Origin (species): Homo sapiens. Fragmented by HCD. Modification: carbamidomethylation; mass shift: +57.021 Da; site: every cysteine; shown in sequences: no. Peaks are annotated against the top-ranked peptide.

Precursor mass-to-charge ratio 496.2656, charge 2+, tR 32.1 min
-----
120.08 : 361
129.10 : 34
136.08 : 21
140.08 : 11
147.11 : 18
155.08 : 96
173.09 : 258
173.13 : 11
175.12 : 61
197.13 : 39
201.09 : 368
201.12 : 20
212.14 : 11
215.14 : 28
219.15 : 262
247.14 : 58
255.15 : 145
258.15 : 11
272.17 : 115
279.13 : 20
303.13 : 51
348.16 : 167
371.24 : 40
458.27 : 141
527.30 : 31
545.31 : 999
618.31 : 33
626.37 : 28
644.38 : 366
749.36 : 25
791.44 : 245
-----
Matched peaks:
175.12	y1 +R
272.17	y2 +P
371.24	y3 +V
458.27	y4 +S
545.31	y5 +S
644.38	y6 +V
791.44	y7 +F
201.09	b2 +AQ[Deamidated]
348.16	b3 +F
255.15	y2-NH3
527.30	y5-H2O
626.37	y6-H2O
173.09	a2
197.13	int. VP
219.15	int. FV-CO
247.14	int. FV
120.08	Imm-F
Assignment: AQ[Deamidated]FVSSVPR
Reliability: 99%
Alternatives: none
PTMs: deamidation on Q2 | Molecular formula: C44H70N12O14 | Calculated mass: 990.5134 Da | Matched intensity: 90% | Backbone bonds with an ion: 7 of 8 | Species: Homo sapiens | Residues whose order the peaks leave open: A1-Q2